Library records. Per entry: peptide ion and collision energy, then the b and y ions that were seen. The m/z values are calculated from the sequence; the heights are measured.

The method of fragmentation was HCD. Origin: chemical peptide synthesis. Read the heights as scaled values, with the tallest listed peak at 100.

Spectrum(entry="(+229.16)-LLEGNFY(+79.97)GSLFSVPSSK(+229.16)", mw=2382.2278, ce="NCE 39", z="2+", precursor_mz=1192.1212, mzs=np.array([343.25,376.28,456.34,463.31,550.34,585.38,642.40,647.39,746.46,756.45,833.49,903.51,980.56,1093.65,1146.54,1203.56,1237.70]), intensities=np.array([39,16,21,12,5,22,6,100,8,12,7,7,4,1,3,1,2]), label=["b1","y1","b2","y2","y3","b3","b4","y4","y5","b5","y6","b6","y7","y8","b7","b8","y10"])

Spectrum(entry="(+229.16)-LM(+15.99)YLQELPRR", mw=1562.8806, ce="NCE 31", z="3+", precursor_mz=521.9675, mzs=np.array([175.12,214.64,271.18,335.70,343.25,399.73,428.27,456.27,490.29,537.81,541.36,611.32,653.35,670.40,695.39,766.44,798.46,894.50,1023.54]), intensities=np.array([53,21,100,5,11,11,53,5,32,11,16,5,84,21,21,26,16,16,32]), label=["y1","y3^2","y4^2","y5^2","b1","y6^2","y3","y7^2","b2","y8^2","y4","y9^2","b3","y5","b9^2","b4","y6","b5","b6"])

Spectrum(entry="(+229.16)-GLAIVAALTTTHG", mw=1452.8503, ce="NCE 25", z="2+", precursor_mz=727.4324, mzs=np.array([213.10,314.15,400.28,415.19,471.31,516.24,584.40,629.33,683.47,689.92,700.36,754.50,771.40,825.54,870.47,938.62,983.55,1039.67,1054.59,1140.72,1241.77]), intensities=np.array([100,32,9,22,8,22,13,9,21,85,8,15,8,26,7,22,5,17,7,9,9]), label=["y2","y3","b2","y4","b3","y5","b4","y6","b5","b12^2","y7","b6","y8","b7","y9","b8","y10","b9","y11","b10","b11"])

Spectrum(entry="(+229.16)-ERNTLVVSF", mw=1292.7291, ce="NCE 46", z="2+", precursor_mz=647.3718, mzs=np.array([166.09,253.12,359.21,365.71,422.25,471.78,515.31,521.32,629.36,730.40,843.49,942.56]), intensities=np.array([94,50,25,100,81,32,19,4,8,38,64,19]), label=["y1","y2","b1","b4^2","b5^2","b6^2","b2","b7^2","b3","b4","b5","b6"])

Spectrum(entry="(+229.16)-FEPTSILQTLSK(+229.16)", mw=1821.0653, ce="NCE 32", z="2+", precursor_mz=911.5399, mzs=np.array([376.28,377.24,463.31,506.28,576.39,603.33,658.90,677.44,704.38,723.42,791.41,805.50,904.50,918.58,1017.58,1031.67,1118.70,1145.64,1219.75,1246.69,1316.80,1359.77,1445.84,1446.80]), intensities=np.array([20,29,29,100,14,3,4,21,7,2,13,17,17,21,13,5,6,9,3,5,44,5,9,8]), label=["y1","b1","y2","b2","y3","b3","y10^2","y4","b4","y11^2","b5","y5","b6","y6","b7","y7","y8","b8","y9","b9","y10","b10","y11","b11"])

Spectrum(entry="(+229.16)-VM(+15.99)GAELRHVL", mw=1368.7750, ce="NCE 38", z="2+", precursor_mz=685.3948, mzs=np.array([132.10,231.17,329.24,368.23,476.27,501.78,524.33,533.30,570.31,604.33,619.85,637.41,733.38,766.46,837.49,846.46,894.52,1002.56,1041.55]), intensities=np.array([1,14,100,45,10,33,29,4,20,12,18,98,33,6,9,10,36,4,11]), label=["y1","y2","b1","y3","b2","b7^2","y4","b3","b8^2","b4","b9^2","y5","b5","y6","y7","b6","y8","b7","y9"])

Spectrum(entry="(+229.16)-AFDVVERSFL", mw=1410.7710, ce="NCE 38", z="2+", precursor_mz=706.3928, mzs=np.array([132.10,279.17,301.21,366.20,448.28,522.30,523.80,563.30,567.31,640.85,651.35,662.37,750.41,761.44,849.48,890.48,964.51,1111.58]), intensities=np.array([4,15,44,2,13,26,30,100,11,9,6,58,7,38,48,18,9,15]), label=["y1","y2","b1","y3","b2","y4","b7^2","b3","b8^2","b9^2","y5","b4","y6","b5","y7","b6","y8","y9"])

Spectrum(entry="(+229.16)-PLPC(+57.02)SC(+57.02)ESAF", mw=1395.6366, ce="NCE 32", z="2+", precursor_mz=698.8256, mzs=np.array([166.09,237.12,324.16,440.31,537.36,697.39,784.42,944.45,957.34,1073.50,1160.53,1231.56]), intensities=np.array([25,14,2,100,2,30,33,12,2,11,7,3]), label=["y1","y2","y3","b2","b3","b4","b5","b6","y8","b7","b8","b9"])

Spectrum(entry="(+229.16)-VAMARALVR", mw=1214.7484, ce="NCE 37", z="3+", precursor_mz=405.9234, mzs=np.array([175.12,274.19,307.71,329.24,379.73,387.27,400.28,408.75,415.25,444.27,458.31,471.79,521.33,531.32,602.35,829.49,887.52]), intensities=np.array([100,17,4,34,40,21,89,3,24,26,69,39,11,78,14,2,3]), label=["y1","y2","y5^2","b1","b5^2","y3","b2","y7^2","b6^2","y8^2","y4","b7^2","b8^2","b3","b4","b6","y8"])